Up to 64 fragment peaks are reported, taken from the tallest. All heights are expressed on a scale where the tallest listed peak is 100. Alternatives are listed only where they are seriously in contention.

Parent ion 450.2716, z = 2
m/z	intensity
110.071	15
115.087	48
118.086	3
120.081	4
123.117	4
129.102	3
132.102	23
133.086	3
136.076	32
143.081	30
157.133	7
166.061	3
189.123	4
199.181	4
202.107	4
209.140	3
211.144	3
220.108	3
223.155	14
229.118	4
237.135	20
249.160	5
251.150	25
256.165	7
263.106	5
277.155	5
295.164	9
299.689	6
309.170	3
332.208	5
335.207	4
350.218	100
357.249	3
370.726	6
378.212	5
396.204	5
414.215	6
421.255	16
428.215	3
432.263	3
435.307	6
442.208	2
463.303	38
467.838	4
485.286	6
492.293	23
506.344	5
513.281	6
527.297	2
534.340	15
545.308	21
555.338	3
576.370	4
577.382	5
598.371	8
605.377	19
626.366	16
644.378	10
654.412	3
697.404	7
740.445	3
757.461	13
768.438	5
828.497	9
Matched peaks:
y1 132.102
y2 295.164
y4 545.308
y5 644.378
y6 757.461
y7 828.497
b2 143.081
b3 256.165
b5 492.293
b6 605.377
b7 768.438
y2-H2O 277.155
y4-H2O 527.297
a2 115.087
a6 577.382
a7 740.445
int LVH 350.218
int HIY 414.215
int ALVH 421.255
int LVHI 463.303
int VHIY 513.281
immonium H 110.071
immonium Y 136.076
First choice: AALVHIYL
Certainty: near certain
Matched intensity: 65%; Bond coverage: 7 of 7; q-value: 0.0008; Source protein: Aldehyde oxidase (AOX1, Q06278); Location: 1027-1034

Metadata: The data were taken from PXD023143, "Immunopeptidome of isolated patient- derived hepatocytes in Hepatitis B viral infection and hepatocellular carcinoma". The origin of the sample is Homo sapiens. Sample details: extract: HLA-I bound peptides (immunoprecipitation). Measurement was carried out with no protease digestion. Spectra were recorded on Orbitrap Fusion Lumos using HCD fragmentation.